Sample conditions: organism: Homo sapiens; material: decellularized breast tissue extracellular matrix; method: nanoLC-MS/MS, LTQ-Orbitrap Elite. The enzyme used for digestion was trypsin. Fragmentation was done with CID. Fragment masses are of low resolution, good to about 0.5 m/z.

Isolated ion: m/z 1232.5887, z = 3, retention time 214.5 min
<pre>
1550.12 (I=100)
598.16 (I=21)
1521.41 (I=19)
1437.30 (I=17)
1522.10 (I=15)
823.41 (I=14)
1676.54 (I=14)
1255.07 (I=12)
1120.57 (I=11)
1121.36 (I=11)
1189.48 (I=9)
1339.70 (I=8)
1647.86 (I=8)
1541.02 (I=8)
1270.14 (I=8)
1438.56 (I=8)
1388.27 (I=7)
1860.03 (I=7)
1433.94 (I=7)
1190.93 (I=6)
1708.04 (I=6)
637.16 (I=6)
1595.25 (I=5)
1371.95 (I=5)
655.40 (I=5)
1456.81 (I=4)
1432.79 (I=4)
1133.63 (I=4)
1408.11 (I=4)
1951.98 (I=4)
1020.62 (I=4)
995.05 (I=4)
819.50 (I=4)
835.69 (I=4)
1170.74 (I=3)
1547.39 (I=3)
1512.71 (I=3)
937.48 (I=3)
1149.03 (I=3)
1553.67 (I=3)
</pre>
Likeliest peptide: TGDAGPVGPP(+15.99)GPP(+15.99)GPP(+15.99)GPPGPPSAGFDFSFLPQPPQEK (unlikely, 30%); or TGDAGPVGP(+15.99)P(+15.99)GPPGPP(+15.99)GPPGPPSAGFDFSFLPQPPQEK (unlikely, 5%)
Marked peaks, assuming the first: y5 or b7 598.16, b8-H2O 637.16, b8 655.40, y7 823.41, y21++ 1120.57, y22++ 1149.03, y10 1170.74, b14 1189.48, b28-H2O++ or b28-NH3++ 1255.07, y12 1432.79, b31++ 1437.30, b17-H2O 1438.56, b17 1456.81, y30++ 1521.41, y31++ or b33++ 1550.12, b18 1553.67, y33++ 1647.86, y34++ 1676.54